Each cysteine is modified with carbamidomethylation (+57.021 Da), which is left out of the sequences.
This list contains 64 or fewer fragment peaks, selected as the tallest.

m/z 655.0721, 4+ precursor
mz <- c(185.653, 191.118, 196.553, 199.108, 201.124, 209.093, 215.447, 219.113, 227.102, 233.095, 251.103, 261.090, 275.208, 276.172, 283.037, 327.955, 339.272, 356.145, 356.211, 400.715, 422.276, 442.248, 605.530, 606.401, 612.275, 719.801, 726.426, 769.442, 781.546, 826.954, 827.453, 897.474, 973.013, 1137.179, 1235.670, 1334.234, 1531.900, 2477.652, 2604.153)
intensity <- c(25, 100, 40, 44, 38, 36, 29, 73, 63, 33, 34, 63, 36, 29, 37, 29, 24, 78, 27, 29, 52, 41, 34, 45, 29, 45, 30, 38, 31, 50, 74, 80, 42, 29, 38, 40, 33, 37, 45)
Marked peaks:
275.208 y2 +KK
422.276 y3 +F
606.401 y5 +IA
769.442 y13^2
826.954 y14^2 +D
219.113 b2 +FA
191.118 a2
356.145 internal-EPE
827.453 y14^2 M+1
Sequences that fit: {"FAMEPEEMDSDVLRDFVIAFKK": "90%"}
Modified residues: none
Chemical formula: C118H181N27O36S2
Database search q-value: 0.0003
Protein's organism: Sparus aurata
Precursor neutral mass: 2616.259 Da
Order taken from the database: F1-A2, M3-M8, S10-V17, I18-A19

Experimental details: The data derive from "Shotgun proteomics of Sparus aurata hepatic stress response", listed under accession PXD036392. Species: Sparus aurata. The sample: material: liver; trial: net handling; time: 45 days. The proteins underwent trypsin digestion. Source instrument: Q Exactive.